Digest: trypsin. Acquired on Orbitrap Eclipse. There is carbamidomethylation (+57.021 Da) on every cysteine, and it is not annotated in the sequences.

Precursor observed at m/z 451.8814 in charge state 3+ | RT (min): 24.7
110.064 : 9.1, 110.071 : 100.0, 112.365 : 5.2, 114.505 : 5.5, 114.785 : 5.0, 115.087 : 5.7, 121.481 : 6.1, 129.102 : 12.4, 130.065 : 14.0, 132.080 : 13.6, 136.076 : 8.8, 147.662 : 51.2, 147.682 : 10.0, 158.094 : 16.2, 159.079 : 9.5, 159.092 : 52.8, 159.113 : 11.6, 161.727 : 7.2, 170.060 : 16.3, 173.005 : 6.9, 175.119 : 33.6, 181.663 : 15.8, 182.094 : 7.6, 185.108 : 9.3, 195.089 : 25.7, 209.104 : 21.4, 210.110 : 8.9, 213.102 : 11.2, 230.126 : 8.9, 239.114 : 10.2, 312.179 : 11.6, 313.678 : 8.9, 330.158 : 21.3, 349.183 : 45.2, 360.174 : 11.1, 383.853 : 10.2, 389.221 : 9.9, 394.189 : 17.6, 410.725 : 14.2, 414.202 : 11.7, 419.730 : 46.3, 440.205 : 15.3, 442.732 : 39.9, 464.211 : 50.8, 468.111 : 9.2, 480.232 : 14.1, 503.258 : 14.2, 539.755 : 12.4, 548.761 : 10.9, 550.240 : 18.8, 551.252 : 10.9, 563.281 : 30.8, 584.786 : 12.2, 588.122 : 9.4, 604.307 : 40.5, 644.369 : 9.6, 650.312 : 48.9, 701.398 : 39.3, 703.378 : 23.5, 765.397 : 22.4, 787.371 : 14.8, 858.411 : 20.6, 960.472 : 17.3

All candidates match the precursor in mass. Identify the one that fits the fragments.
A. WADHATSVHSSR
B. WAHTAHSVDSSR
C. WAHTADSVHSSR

B, WAHTAHSVDSSR. b and y ions matched: 3 for A, 10 for B and 7 for C.

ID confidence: 99%
Ion assignments: [(110.071, "immonium H"), (158.094, "y1-17"), (159.092, "immonium W"), (175.119, "y1"), (230.126, "a2"), (349.183, "y3"), (394.189, "y7(2+)"), (464.211, "y4"), (480.232, "y9(2+)"), (539.755, "y10-18(2+)"), (548.761, "y10(2+)"), (563.281, "y5"), (650.312, "y6"), (787.371, "y7"), (858.411, "y8")]